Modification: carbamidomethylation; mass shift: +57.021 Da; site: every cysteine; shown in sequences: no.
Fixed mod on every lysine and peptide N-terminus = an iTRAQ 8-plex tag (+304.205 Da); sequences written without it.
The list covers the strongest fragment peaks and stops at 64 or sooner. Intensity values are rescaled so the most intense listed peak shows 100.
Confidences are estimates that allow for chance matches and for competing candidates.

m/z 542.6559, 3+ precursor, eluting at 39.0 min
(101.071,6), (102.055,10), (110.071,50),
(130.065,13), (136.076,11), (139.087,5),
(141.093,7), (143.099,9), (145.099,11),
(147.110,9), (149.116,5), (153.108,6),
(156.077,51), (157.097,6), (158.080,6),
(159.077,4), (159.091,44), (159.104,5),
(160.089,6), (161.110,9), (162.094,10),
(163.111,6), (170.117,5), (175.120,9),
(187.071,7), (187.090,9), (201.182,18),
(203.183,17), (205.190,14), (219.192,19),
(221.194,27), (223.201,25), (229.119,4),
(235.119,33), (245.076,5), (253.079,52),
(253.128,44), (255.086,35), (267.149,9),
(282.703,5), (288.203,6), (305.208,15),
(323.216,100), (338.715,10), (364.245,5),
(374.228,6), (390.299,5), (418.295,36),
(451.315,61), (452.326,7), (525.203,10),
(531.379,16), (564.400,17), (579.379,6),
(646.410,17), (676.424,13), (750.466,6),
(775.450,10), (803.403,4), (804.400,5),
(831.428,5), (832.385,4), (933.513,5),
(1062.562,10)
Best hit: LIDETGEIK 0.99
Modified residues: only the fixed ones; Formula: C58[13C]14H124N16[15N]2O23; Matched intensity: 22%; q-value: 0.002; Neutral mass: 1624.946 Da; Residues the ladder does not order: none
Fragment ions:
y1 451.315
y2 564.400
y2²⁺ 282.703
y4 750.466
b1 418.295
b2 531.379
b3 646.410
b4 775.450
b6 933.513
b7 1062.562
y3-NH3 676.424
y3-NH3²⁺ 338.715
a1 390.299
imm(E) 102.055

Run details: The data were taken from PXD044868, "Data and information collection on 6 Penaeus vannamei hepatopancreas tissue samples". Material from Penaeus vannamei was analysed. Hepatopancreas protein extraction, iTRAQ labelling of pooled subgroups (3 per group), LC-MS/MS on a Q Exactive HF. Sample conditions: material: hepatopancreas; treatment: white spot syndrome virus infection; time: 12 h post infection. The proteins underwent trypsin digestion. MS/MS acquired on Q Exactive HF.